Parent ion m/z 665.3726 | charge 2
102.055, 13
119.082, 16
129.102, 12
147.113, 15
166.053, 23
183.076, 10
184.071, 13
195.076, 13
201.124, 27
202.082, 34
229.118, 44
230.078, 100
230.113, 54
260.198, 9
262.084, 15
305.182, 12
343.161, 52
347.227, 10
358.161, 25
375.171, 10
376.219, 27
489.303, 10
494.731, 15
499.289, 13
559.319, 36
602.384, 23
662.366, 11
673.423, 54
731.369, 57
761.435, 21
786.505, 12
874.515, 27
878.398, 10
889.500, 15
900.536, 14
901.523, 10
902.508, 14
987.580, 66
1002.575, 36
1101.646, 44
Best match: NDISNIALLAASK
Probability correct: 99%
Not ruled out: none close
Modifications: none
Calculated mass: 1328.7300 Da
Error: +0.5 ppm
Share of listed intensity explained: 48%
Cleavages seen: 9 of 12
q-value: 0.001
Taxon: Clostridioides difficile
Peaks accounted for:
102.055, 13 <?>
119.082, 16 <?>
129.102, 12 <y1-H2O>
147.113, 15 <y1>
166.053, 23 <?>
183.076, 10 <?>
184.071, 13 <?>
195.076, 13 <?>
201.124, 27 <internal IS>
202.082, 34 <a2>
229.118, 44 <internal DI>
230.078, 100 <b2>
230.113, 54 <?>
260.198, 9 <?>
262.084, 15 <?>
305.182, 12 <y3>
343.161, 52 <b3>
347.227, 10 <?>
358.161, 25 <?>
375.171, 10 <?>
376.219, 27 <y4>
489.303, 10 <y5>
494.731, 15 <?>
499.289, 13 <?>
559.319, 36 <?>
602.384, 23 <y6>
662.366, 11 <?>
673.423, 54 <y7>
731.369, 57 <?>
761.435, 21 <?>
786.505, 12 <y8>
874.515, 27 <?>
878.398, 10 <?>
889.500, 15 <?>
900.536, 14 <?>
901.523, 10 <?>
902.508, 14 <?>
987.580, 66 <y10>
1002.575, 36 <?>
1101.646, 44 <?>
Probable co-eluting peptide: TQVLDNLSLSIK, charge 2, m/z 665.88; its peaks: b2 = 230.113; y2 = 260.198; y3 = 347.227; y8 = 889.500; y9 = 1002.575; y10 = 1101.646

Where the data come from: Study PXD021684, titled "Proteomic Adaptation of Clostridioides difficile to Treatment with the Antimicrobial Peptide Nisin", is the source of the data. Source organism: Clostridioides difficile 630. Experimental condition: strain: 630Δerm; genotype: wild type; material: cells; medium: brain heart infusion; treatment: none (control, before nisin); time: 0 min; extract: membrane fraction; method: Q Exactive, top10 DDA. Enzymatic digestion was performed using trypsin. Precursors were fragmented using HCD.